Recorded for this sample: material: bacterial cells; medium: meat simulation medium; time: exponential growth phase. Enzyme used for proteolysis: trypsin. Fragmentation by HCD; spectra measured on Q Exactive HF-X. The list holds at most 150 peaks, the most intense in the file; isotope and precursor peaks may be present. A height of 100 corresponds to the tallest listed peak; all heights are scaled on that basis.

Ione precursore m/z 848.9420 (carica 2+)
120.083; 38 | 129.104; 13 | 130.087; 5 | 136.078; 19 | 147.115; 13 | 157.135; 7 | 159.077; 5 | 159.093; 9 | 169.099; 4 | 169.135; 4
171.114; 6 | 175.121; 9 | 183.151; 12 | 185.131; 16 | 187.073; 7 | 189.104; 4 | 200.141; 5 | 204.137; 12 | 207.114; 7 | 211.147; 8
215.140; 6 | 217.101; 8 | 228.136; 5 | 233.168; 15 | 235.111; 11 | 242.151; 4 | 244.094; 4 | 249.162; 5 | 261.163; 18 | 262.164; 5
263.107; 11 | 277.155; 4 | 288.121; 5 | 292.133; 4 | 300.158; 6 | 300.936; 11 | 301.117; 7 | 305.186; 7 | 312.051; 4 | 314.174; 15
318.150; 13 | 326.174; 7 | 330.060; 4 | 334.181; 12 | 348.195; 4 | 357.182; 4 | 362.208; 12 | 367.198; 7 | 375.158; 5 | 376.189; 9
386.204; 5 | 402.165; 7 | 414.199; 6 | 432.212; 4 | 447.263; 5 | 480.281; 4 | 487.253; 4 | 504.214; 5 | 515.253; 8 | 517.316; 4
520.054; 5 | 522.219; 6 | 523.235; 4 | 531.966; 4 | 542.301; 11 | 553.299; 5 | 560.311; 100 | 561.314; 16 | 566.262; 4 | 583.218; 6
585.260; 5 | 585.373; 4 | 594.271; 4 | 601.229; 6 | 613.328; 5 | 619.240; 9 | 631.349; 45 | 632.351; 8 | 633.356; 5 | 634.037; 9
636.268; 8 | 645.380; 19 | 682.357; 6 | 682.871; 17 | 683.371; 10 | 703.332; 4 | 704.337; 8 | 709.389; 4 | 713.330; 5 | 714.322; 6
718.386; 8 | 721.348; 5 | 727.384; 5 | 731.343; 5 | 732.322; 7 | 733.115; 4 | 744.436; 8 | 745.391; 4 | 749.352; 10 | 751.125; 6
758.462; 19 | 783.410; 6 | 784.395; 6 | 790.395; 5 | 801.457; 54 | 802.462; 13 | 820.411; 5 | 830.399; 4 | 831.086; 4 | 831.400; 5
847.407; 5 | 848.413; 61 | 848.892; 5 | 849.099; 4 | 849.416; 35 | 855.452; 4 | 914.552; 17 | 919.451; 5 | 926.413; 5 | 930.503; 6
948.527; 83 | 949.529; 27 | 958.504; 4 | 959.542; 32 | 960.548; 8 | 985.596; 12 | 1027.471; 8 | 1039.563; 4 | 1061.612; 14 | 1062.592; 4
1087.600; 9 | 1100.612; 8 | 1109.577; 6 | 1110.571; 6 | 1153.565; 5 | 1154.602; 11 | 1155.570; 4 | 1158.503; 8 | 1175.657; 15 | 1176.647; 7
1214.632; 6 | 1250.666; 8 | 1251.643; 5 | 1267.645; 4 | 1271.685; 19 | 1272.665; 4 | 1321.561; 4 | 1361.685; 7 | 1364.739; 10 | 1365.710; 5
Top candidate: FSTGENIFGLAPTGTGK
Match confidence: 0.99
Competing matches: none close
Formula: C76H117N19O25
Theoretical neutral mass: 1695.8468 Da
Mass error: +13.3 ppm
Explained intensity: 45%
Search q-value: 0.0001
Residues the ladder does not order: F1-S2, T3-E5, P12-T13
Matched peaks:
- Imm-F, 120.083
- y1-H2O, 129.104
- y1-NH3, 130.087
- y1, 147.115
- internal-TG, 159.077
- internal-AP, 169.099
- internal-GL, 171.114
- internal-GE, 187.073
- internal-NI-CO, 200.141
- y2, 204.137
- a2, 207.114
- b2-H2O, 217.101
- internal-NI, 228.136
- internal-IF-CO, 233.168
- b2, 235.111
- internal-GLA, 242.151
- internal-EN, 244.094
- internal-IF, 261.163
- internal-IF M+1, 262.164
- internal-TGE, 288.121
- internal-GEN, 301.117
- y3, 305.186
- b3-H2O, 318.150
- internal-ENI, 357.182
- y4, 362.208
- internal-STGE, 375.158
- internal-TGEN, 402.165
- b5-H2O, 504.214
- y6-H2O, 542.301
- y6, 560.311
- y6 M+1, 561.314
- b6-NH3, 619.240
- y7, 631.349
- y7 M+1, 632.351
- y7 M+2, 633.356
- b6, 636.268
- b7-H2O, 731.343
- y8, 744.436
- b7, 749.352
- y9, 801.457
- y9 M+1, 802.462
- y10, 948.527
- y10 M+1, 949.529
- y11, 1061.612
- y12, 1175.657
Likely co-fragmented peptide: LAELGNDAGVIGAASLAR/2 at m/z 849.48, with y1 175.121, b2 185.131, b3 314.174, y5 517.316, y7 645.380, y8 758.462, b8 784.395, y10 914.552, y11 985.596, y14 1271.685